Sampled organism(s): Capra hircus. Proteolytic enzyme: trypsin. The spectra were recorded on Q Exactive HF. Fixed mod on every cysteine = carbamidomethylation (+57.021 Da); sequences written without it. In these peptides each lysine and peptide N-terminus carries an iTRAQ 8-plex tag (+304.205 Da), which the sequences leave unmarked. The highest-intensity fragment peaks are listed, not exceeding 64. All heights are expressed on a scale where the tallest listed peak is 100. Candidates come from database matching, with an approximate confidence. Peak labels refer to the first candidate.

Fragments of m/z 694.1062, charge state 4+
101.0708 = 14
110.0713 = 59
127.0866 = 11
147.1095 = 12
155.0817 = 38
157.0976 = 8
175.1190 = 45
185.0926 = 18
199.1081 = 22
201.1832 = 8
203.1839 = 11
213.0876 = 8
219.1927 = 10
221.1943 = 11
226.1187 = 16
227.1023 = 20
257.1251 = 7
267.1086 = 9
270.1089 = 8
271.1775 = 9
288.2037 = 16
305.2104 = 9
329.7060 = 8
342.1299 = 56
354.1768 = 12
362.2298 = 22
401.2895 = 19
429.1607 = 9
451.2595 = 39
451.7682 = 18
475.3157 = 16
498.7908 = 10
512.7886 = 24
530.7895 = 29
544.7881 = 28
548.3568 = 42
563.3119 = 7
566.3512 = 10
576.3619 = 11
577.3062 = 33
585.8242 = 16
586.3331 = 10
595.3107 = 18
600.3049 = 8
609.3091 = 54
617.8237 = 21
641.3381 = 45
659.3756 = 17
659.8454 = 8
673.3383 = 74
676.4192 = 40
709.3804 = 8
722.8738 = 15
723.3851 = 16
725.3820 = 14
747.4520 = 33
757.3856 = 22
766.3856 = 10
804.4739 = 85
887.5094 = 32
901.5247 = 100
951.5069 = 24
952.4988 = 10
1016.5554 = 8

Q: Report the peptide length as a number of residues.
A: A total of 22 residues.

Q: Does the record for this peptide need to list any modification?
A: Reportable modification: yes; oxidation on M4.

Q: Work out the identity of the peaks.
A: 101.0708 [immonium Q] | 110.0713 [immonium H] | 127.0866 [internal-PG-CO] | 155.0817 [internal-PG] | 157.0976 [internal-SP-CO] | 175.1190 [y1] | 185.0926 [internal-SP] | 199.1081 [internal-PE-CO] | 213.0876 [internal-DP] | 226.1187 [internal-PGA] | 227.1023 [internal-PE] | 257.1251 [internal-GAQ] | 267.1086 [internal-HE] | 270.1089 [internal-DPG] | 271.1775 [y2-NH3] | 288.2037 [y2] | 305.2104 [intact tag] | 342.1299 [internal-PED] | 354.1768 [internal-PGAQ] | 362.2298 [b1] | 401.2895 [y3] | 429.1607 [internal-SPED] | 451.2595 [y8^2] | 475.3157 [b2] | 544.7881 [b7^2] | 548.3568 [y4] | 576.3619 [b3] | 600.3049 [b8-H2O^2] | 609.3091 [b8^2] | 659.3756 [y5-NH3] | 673.3383 [b9^2] | 676.4192 [y5] | 722.8738 [b10^2] | 747.4520 [y6] | 757.3856 [b11-H2O^2] | 766.3856 [b11^2] | 804.4739 [y7] | 887.5094 [b6-CH4SO] | 901.5247 [y8] | 951.5069 [b6] | 1016.5554 [y9]

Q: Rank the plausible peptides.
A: GLTM[Oxidation]LDHEQVSPEDPGAQFLIR (confidence 99%)

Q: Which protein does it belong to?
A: SUMO-activating enzyme subunit 1 (SAE1, A0A452G8A9), residues 62 to 83 (other genes whose proteins hold it: 1).

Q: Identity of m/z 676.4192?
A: The peak at m/z 676.4192 comes from y5, that is, the last 5 residues (QFLIR), charge 1+.

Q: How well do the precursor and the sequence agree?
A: We calculate m/z 694.1088, so the error is -3.7 ppm.

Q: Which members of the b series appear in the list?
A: b1, b2, b3, b6, b7, b8, b9, b10 and b11.